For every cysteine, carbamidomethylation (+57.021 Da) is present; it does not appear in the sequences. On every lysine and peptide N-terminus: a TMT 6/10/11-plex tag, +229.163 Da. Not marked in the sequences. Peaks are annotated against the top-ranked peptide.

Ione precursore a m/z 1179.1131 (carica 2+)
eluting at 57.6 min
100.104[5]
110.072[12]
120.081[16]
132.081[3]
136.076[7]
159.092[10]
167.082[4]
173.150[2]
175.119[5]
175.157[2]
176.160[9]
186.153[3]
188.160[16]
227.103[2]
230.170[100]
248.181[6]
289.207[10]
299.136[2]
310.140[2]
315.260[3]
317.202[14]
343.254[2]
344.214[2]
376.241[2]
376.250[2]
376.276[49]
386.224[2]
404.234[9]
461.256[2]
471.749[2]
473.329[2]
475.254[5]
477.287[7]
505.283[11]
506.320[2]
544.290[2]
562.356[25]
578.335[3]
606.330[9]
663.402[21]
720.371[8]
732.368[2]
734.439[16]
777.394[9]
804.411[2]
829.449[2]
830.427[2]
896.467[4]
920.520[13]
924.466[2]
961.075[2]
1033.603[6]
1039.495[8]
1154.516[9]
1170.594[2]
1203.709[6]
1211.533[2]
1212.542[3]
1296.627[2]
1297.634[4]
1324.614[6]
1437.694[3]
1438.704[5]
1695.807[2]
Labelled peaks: imm F (120.081), imm W (159.092), whole tag (230.170), a_1 (289.207), b_1 (317.202), a_2 (376.241), y_1 (376.276), b_2-H2O (386.224), b_2 (404.234), a_3 (477.287), b_3 (505.283), y_2 (562.356), a_4 (578.335), b_4 (606.330), y_3 (663.402), b_5 (720.371), y_4 (734.439), b_6 (777.394), a_7 (896.467), y_5 (920.520), b_7 (924.466), y_6 (1033.603), b_8 (1039.495), b_9 (1154.516), precursor-NH3 2+ (1170.594), y_8 (1203.709), b_10 (1211.533), b_10 iso1 (1212.542), a_11 (1296.627), b_11 (1324.614), b_12 (1437.694)
Match: SSTTNGFDDGIIWATWK, probability 0.99
Modified residues: only the fixed ones; Chemical formula: C102[13C]8H163N23[15N]2O32; Theoretical neutral mass: 2356.2105 Da; Error: +0.5 ppm; Matched intensity: 75%; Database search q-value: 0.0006; Protein match: Fibrinogen gamma chain (Fgg, Q8VCM7); Location: 382-398; Species: Mus musculus

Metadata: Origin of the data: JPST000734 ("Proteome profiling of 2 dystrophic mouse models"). The sample originates from Mus musculus. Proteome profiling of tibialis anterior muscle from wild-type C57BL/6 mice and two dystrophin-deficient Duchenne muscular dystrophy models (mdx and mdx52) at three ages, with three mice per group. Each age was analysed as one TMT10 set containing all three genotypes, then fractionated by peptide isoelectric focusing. Sample conditions: strain: C57BL/6 background; material: tibialis anterior muscle; health: mixed: healthy and Duchenne muscular dystrophy models; multiplexed genotypes: wild type, mdx, mdx52 (3 mice each); fraction: IEF fraction 27. The digesting enzyme was trypsin. Recorded with HCD fragmentation (instrument: Q Exactive).